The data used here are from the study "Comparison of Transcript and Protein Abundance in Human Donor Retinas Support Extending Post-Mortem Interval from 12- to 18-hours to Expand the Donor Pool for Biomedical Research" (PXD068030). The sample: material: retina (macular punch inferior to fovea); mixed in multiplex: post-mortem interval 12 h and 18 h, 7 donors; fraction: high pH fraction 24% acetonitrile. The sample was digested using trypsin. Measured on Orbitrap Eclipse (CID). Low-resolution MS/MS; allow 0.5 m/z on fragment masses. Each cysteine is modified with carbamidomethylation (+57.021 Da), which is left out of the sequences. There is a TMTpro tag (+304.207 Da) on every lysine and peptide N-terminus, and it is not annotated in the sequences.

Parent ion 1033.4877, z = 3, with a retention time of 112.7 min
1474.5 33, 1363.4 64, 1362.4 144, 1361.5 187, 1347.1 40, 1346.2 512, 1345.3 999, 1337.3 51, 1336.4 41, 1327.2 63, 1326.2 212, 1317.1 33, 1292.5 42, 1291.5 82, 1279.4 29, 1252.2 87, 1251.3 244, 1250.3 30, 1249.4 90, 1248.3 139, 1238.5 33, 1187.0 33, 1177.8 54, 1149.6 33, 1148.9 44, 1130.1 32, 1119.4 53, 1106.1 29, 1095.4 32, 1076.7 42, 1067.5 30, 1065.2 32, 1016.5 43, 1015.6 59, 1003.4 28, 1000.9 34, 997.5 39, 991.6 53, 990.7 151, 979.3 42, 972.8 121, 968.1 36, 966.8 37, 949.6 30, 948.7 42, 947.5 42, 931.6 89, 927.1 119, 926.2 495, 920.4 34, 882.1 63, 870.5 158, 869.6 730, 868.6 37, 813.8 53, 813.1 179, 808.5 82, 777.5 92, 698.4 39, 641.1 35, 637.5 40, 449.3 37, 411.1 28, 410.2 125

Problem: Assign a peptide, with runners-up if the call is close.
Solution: {"AELRPDFFDSAAIIEDDSGFGMPM(ox)F": "95%"}

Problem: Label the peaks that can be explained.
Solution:
- 410.2: y3
- 411.1: y3+i
- 698.4: b9^2
- 777.5: b11^2
- 813.1: b12^2
- 869.6: b13^2
- 926.2: b14^2
- 990.7: b15^2
- 1119.4: y10
- 1148.9: b18^2
- 1248.3: y11
- 1249.4: y11+i
- 1251.3: b20^2
- 1345.3: b22^2
- 1361.5: y12
- 1474.5: y13

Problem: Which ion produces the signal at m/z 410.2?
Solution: m/z: 410.2 | Ion: y3 | Description: the last 3 residues (PMF), charge 1+

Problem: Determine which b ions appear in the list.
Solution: b9, b11, b12, b13, b14, b15, b18, b20 and b22.